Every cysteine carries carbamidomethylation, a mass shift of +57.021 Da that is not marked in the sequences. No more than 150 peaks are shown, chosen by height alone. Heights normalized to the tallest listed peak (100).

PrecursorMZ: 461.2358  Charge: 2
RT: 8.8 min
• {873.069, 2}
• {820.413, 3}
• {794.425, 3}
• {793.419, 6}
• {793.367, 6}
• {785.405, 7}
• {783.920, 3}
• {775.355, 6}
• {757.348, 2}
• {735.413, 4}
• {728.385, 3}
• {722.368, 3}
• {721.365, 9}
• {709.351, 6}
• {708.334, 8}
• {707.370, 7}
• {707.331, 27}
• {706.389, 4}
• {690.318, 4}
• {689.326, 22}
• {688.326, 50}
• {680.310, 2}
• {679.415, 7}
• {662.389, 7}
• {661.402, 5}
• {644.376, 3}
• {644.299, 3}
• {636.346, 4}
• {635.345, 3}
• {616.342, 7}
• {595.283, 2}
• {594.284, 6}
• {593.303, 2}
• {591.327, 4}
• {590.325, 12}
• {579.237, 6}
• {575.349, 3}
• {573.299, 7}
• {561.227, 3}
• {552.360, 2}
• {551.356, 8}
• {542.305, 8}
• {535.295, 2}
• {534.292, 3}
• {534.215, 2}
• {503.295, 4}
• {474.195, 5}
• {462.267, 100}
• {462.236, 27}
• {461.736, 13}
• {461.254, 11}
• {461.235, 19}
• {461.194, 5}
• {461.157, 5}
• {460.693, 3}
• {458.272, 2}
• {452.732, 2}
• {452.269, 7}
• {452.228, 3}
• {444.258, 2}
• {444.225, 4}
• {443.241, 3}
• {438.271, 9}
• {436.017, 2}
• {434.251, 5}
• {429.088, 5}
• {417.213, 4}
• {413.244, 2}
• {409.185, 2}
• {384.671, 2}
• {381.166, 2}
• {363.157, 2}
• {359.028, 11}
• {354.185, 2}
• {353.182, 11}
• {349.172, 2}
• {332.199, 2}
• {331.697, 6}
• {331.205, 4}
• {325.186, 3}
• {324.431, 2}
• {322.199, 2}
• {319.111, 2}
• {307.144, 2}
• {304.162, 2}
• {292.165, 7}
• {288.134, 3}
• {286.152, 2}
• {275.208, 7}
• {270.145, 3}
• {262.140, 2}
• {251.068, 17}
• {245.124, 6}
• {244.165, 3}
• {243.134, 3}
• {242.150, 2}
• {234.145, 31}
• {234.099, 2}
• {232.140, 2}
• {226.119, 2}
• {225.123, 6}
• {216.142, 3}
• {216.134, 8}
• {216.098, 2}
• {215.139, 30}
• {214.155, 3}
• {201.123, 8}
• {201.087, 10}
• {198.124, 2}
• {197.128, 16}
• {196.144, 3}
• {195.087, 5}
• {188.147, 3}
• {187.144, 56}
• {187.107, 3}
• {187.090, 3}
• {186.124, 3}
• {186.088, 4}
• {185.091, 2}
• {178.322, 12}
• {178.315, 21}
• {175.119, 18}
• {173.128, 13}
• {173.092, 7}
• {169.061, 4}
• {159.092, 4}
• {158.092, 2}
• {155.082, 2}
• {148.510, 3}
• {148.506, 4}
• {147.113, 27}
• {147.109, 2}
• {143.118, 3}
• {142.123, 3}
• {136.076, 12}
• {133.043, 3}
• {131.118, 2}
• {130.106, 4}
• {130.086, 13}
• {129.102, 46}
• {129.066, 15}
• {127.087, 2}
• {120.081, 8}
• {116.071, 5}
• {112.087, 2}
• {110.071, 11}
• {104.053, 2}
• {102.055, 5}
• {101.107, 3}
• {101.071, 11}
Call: TISRDDSK
Estimated confidence: more likely than not
Other possibilities: TLSRDDSK, less likely
Neutral mass: 920.457 Da
Peak assignments (best match):
y(1)	147.113
y(2)	234.145
y(3)	349.172
y(6)	707.331
y(7)	820.413
b(2)	215.139
b(4)	458.272
b(5)	573.299
b(6)	688.326
b(7)	775.355
y(1)-H2O	129.102
y(1)-NH3	130.086
y(2)-H2O	216.134
b(2)-H2O	197.128
b(7)-H2O	757.348
a(2)	187.144
p-H2O^2	452.228
p^2	461.235
int SRDD	474.195
imm(K)	101.107
imm(R-NH3)	112.087
y(1)-H2O M+1	130.106
a(2) M+1	188.147
b(2) M+1	216.142
p-H2O^2 M+1	452.732
p^2 M+1	461.736
b(6) M+1	689.326
y(6) M+1	708.334

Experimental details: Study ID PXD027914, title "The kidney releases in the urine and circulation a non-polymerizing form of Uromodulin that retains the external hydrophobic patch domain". Origin (species): Homo sapiens. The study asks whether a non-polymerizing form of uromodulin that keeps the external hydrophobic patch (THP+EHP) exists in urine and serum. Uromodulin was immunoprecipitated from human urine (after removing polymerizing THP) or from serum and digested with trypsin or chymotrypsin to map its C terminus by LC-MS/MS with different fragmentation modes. Sample conditions: method: Orbitrap Fusion Lumos, trypsin digest, EThcD. Proteins were cut into peptides with trypsin. MS/MS fragmentation: HCD.